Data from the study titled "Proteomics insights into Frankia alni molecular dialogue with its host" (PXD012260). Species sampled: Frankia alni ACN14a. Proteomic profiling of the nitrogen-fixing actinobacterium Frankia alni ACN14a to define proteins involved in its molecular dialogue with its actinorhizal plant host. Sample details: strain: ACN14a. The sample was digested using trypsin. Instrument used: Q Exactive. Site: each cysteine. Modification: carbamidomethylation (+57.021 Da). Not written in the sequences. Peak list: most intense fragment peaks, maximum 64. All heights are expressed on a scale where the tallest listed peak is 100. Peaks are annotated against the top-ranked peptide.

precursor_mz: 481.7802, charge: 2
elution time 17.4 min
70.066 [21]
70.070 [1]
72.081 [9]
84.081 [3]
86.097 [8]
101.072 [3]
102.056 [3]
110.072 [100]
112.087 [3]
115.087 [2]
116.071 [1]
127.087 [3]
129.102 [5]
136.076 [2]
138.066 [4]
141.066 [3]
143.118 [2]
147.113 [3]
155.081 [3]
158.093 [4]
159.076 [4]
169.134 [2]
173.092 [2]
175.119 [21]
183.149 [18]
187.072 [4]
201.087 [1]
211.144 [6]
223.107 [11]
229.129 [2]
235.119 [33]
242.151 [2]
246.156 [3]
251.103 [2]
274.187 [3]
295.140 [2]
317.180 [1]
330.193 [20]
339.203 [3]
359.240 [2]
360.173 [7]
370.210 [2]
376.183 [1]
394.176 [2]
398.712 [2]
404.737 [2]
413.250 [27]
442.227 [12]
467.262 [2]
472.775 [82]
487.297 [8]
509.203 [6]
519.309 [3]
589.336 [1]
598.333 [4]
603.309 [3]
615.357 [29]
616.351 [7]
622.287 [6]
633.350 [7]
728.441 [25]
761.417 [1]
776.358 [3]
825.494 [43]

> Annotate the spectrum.
mz,ion
175.119,y1 +R
246.156,y2 +A
359.240,y3 +L
487.297,y4 +Q
615.357,y5 +Q
728.441,y6 +L
825.494,y7 +P
413.250,y7^2
235.119,b2 +HP
158.093,y1-NH3
229.129,y2-NH3
598.333,y5-NH3
404.737,y7-NH3^2
330.193,b3-H2O
472.775,parent-H2O^2
183.149,internal-PL-CO
211.144,internal-PL
242.151,internal-LQ
339.203,internal-PLQ
370.210,internal-LQQ
467.262,internal-PLQQ
70.066,immonium P
86.097,immonium L/I
101.072,immonium Q
110.072,immonium H
112.087,immonium R-NH3

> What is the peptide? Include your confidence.
HPLQQLAR
Posterior probability: 99%
Close rivals: -
Likely interfering peptide: ADGPLDCSK [z=2] - y1 147.113, b2 187.072, y3 394.176, y4 509.203, y5 622.287, y7 776.358